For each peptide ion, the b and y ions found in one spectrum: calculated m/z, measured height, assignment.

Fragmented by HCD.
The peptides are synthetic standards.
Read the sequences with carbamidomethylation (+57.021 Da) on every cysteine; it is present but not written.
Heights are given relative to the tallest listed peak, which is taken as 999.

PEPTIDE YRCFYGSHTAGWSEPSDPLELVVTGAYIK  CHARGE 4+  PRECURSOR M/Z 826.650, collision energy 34
[147.11]=315 [y_1]
[260.20]=248 [y_2]
[314.14]=42 [b_4++]
[320.17]=56 [b_2]
[423.26]=205 [y_3]
[494.30]=122 [y_4]
[536.23]=78 [b_8++]
[551.32]=508 [y_5]
[586.75]=117 [b_9++]
[622.27]=148 [b_10++]
[650.78]=304 [b_11++]
[652.37]=801 [y_6]
[700.30]=158 [b_18+++]
[743.82]=228 [b_12++]
[751.43]=994 [y_7]
[787.34]=254 [b_13++]
[790.33]=61 [b_5]
[801.44]=146 [y_15++]
[850.50]=645 [y_8]
[851.86]=999 [b_14++]
[934.39]=99 [b_7]
[963.59]=345 [y_9]
[1001.41]=961 [b_17++]
[1066.55]=350 [y_20++]
[1092.63]=255 [y_10]
[1106.48]=145 [b_19++]
[1171.00]=179 [b_20++]
[1172.49]=136 [b_9]
[1227.54]=74 [b_21++]
[1243.53]=100 [b_10]
[1702.71]=96 [b_14]

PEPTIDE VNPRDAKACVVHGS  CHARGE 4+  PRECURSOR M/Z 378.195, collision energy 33
[106.05]=312 [y_1]
[163.07]=343 [y_2]
[214.12]=208 [b_2]
[300.13]=999 [y_3]
[327.17]=18 [b_6++]
[329.65]=61 [y_6++]
[365.17]=48 [y_7++]
[399.20]=334 [y_4]
[404.22]=165 [b_11+++]
[426.74]=48 [b_8++]
[429.22]=70 [y_8++]
[432.89]=421 [y_12+++]
[464.74]=131 [y_9++]
[470.90]=175 [y_13+++]
[498.27]=227 [y_5]
[506.75]=207 [b_9++]
[522.25]=45 [y_10++]
[556.29]=154 [b_10++]
[648.83]=30 [y_12++]
[658.30]=240 [y_6]
[729.33]=229 [y_7]
[781.43]=30 [b_7]
[852.47]=23 [b_8]
[1111.57]=22 [b_10]

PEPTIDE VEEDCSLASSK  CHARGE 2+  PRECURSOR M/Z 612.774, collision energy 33
[147.11]=121 [y_1]
[229.12]=943 [b_2]
[234.14]=145 [y_2]
[321.18]=380 [y_3]
[358.16]=66 [b_3]
[376.68]=38 [y_7++]
[392.21]=448 [y_4]
[434.20]=27 [y_8++]
[473.19]=38 [b_4]
[505.30]=178 [y_5]
[592.33]=307 [y_6]
[752.36]=289 [y_7]
[867.39]=476 [y_8]
[996.43]=999 [y_9]
[1125.47]=306 [y_10]

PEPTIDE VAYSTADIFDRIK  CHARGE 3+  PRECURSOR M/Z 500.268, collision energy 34
[147.11]=588 [y_1]
[171.11]=815 [b_2]
[260.20]=173 [y_2]
[416.30]=369 [y_3]
[421.21]=98 [b_4]
[453.76]=102 [y_7++]
[489.27]=158 [y_8++]
[531.32]=324 [y_4]
[539.80]=499 [y_9++]
[583.31]=892 [y_10++]
[664.85]=620 [y_11++]
[678.39]=999 [y_5]
[700.36]=510 [y_12++]
[791.48]=531 [y_6]
[906.50]=607 [y_7]
[977.54]=597 [y_8]
[1078.59]=292 [y_9]
[1165.62]=314 [y_10]

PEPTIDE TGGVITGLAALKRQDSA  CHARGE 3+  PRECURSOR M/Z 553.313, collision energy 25
[159.08]=150 [b_2]
[216.10]=168 [b_3]
[315.17]=169 [b_4]
[420.17]=3 [y_4]
[428.25]=35 [b_5]
[444.75]=4 [y_8++]
[480.27]=13 [y_9++]
[529.30]=9 [b_6]
[536.81]=9 [y_10++]
[565.32]=124 [y_11++]
[576.27]=15 [y_5]
[615.84]=433 [y_12++]
[672.39]=999 [y_13++]
[704.37]=16 [y_6]
[721.92]=119 [y_14++]
[741.43]=9 [b_15++]
[750.43]=478 [y_15++]
[770.44]=4 [b_9]
[778.94]=304 [y_16++]
[817.45]=12 [y_7]
[888.49]=16 [y_8]
[959.53]=13 [y_9]
[1129.63]=7 [y_11]
[1230.68]=4 [y_12]

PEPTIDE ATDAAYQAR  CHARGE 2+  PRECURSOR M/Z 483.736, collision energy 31
[173.09]=226 [b_2]
[175.12]=126 [y_1]
[246.16]=73 [y_2]
[288.12]=189 [b_3]
[359.16]=93 [b_4]
[374.21]=148 [y_3]
[430.19]=24 [b_5]
[537.28]=516 [y_4]
[608.32]=507 [y_5]
[679.35]=529 [y_6]
[794.38]=999 [y_7]
[895.43]=28 [y_8]

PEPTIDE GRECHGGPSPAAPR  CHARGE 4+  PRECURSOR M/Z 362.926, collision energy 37
[175.12]=738 [y_1]
[256.15]=102 [y_5++]
[272.17]=662 [y_2]
[320.63]=298 [b_5++]
[343.17]=73 [b_3]
[343.21]=484 [y_3]
[349.15]=697 [b_6++]
[377.66]=999 [b_7++]
[414.25]=858 [y_4]
[426.18]=75 [b_8++]
[469.70]=231 [b_9++]
[503.20]=129 [b_4]
[511.30]=182 [y_5]
[640.26]=114 [b_5]
[697.28]=122 [b_6]
[754.30]=367 [b_7]

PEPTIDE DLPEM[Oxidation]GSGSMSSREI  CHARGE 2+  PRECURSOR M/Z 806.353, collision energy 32
[132.10]=14 [y_1]
[229.12]=67 [b_2]
[326.17]=21 [b_3]
[455.21]=25 [b_4]
[504.28]=75 [y_4]
[579.25]=32 [y_11++]
[591.31]=178 [y_5]
[643.77]=18 [y_12++]
[692.30]=999 [y_13++]
[722.35]=102 [y_6]
[748.84]=21 [y_14++]
[809.38]=86 [y_7]
[866.40]=208 [y_8]
[953.44]=120 [y_9]
[1010.46]=353 [y_10]
[1157.49]=121 [y_11]
[1286.54]=40 [y_12]
[1383.59]=30 [y_13]

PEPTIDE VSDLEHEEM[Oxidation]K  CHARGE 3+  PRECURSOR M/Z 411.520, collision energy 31
[147.11]=177 [y_1]
[187.11]=71 [b_2]
[294.15]=157 [y_2]
[302.13]=13 [b_3]
[345.15]=139 [y_5++]
[409.67]=76 [y_6++]
[423.19]=69 [y_3]
[466.21]=301 [y_7++]
[523.73]=292 [y_8++]
[552.23]=135 [y_4]
[567.24]=999 [y_9++]
[689.29]=281 [y_5]
[818.33]=154 [y_6]
[931.42]=43 [y_7]

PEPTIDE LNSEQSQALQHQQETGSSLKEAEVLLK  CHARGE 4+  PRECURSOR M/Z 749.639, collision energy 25
[147.11]=91 [y_1]
[228.13]=461 [b_2]
[260.20]=91 [y_2]
[315.17]=97 [b_3]
[373.28]=37 [y_3]
[444.21]=66 [b_4]
[465.29]=24 [y_8++]
[572.27]=20 [b_5]
[633.01]=48 [y_17+++]
[637.37]=29 [y_12++]
[672.43]=23 [y_6]
[687.90]=65 [y_13++]
[713.39]=89 [y_19+++]
[737.07]=141 [y_20+++]
[752.42]=25 [y_14++]
[779.75]=132 [y_21+++]
[801.47]=98 [y_7]
[808.76]=502 [y_22+++]
[816.45]=49 [y_15++]
[851.45]=369 [y_23+++]
[880.48]=60 [y_16++]
[894.46]=177 [y_24+++]
[923.47]=999 [y_25+++]
[929.57]=63 [y_8]
[949.00]=103 [y_17++]
[950.48]=46 [b_26+++]
[961.49]=250 [y_26+++]
[971.48]=26 [b_9]
[1013.03]=49 [y_18++]
[1069.58]=58 [y_19++]
[1099.54]=20 [b_10]
[1105.09]=81 [y_20++]
[1212.64]=33 [y_22++]
[1273.74]=45 [y_12]
[1312.13]=23 [b_24++]

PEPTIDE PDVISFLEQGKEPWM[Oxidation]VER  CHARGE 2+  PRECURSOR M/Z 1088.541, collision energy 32
[175.12]=200 [y_1]
[213.09]=539 [b_2]
[304.16]=70 [y_2]
[312.16]=999 [b_3]
[403.23]=57 [y_3]
[425.24]=218 [b_4]
[512.27]=123 [b_5]
[550.27]=26 [y_4]
[659.34]=105 [b_6]
[772.42]=63 [b_7]
[833.40]=296 [y_6]
[876.42]=41 [y_14++]
[901.47]=128 [b_8]
[962.44]=109 [y_7]
[1029.53]=28 [b_9]
[1086.55]=29 [b_10]
[1090.54]=29 [y_8]
[1147.56]=152 [y_9]
[1214.64]=48 [b_11]
[1275.61]=72 [y_10]
[1343.68]=80 [b_12]
[1404.66]=106 [y_11]
[1517.74]=59 [y_12]
[1664.81]=30 [y_13]
[1751.84]=22 [y_14]

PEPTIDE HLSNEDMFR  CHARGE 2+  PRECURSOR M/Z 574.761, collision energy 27
[175.12]=49 [y_1]
[251.15]=739 [b_2]
[322.19]=13 [y_2]
[338.18]=32 [b_3]
[406.17]=3 [y_6++]
[452.23]=8 [b_4]
[453.23]=150 [y_3]
[506.23]=9 [y_8++]
[568.25]=47 [y_4]
[581.27]=17 [b_5]
[696.29]=77 [b_6]
[697.30]=41 [y_5]
[811.34]=81 [y_6]
[827.34]=22 [b_7]
[898.37]=999 [y_7]
[974.40]=14 [b_8]
[1011.46]=330 [y_8]

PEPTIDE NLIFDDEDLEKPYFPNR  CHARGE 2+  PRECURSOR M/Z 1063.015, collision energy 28
[175.12]=44 [y_1]
[228.13]=430 [b_2]
[289.16]=13 [y_2]
[341.22]=327 [b_3]
[386.21]=290 [y_3]
[488.29]=36 [b_4]
[533.28]=95 [y_4]
[639.83]=16 [y_10++]
[696.35]=41 [y_5]
[704.35]=55 [y_11++]
[718.34]=22 [b_6]
[761.86]=104 [y_12++]
[793.40]=999 [y_6]
[819.38]=80 [y_13++]
[847.38]=36 [b_7]
[892.91]=353 [y_14++]
[921.49]=269 [y_7]
[949.45]=388 [y_15++]
[962.41]=76 [b_8]
[1005.99]=70 [y_16++]
[1050.54]=134 [y_8]
[1075.49]=32 [b_9]
[1163.62]=192 [y_9]
[1204.54]=70 [b_10]
[1278.65]=119 [y_10]
[1407.69]=107 [y_11]
[1522.72]=123 [y_12]
[1637.74]=203 [y_13]
[1739.82]=45 [b_14]
[1784.81]=418 [y_14]

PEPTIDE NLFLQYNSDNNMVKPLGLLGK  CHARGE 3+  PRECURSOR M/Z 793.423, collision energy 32
[147.11]=77 [y_1]
[204.13]=358 [y_2]
[228.13]=672 [b_2]
[317.22]=285 [y_3]
[375.20]=999 [b_3]
[413.28]=18 [y_8++]
[430.30]=62 [y_4]
[487.32]=175 [y_5]
[488.29]=52 [b_4]
[528.34]=11 [y_10++]
[585.36]=20 [y_11++]
[600.41]=43 [y_6]
[616.35]=22 [b_5]
[642.38]=88 [y_12++]
[697.46]=882 [y_7]
[699.89]=54 [y_13++]
[743.41]=164 [y_14++]
[779.41]=18 [b_6]
[800.43]=233 [y_15++]
[825.56]=383 [y_8]
[881.96]=342 [y_16++]
[924.62]=162 [y_9]
[945.99]=139 [y_17++]
[946.47]=159 [b_16++]
[1002.53]=134 [y_18++]
[1055.66]=87 [y_10]
[1076.07]=67 [y_19++]
[1169.71]=54 [y_11]
[1283.75]=93 [y_12]
[1398.78]=47 [y_13]
[1485.81]=79 [y_14]
[1599.85]=56 [y_15]
[1762.92]=41 [y_16]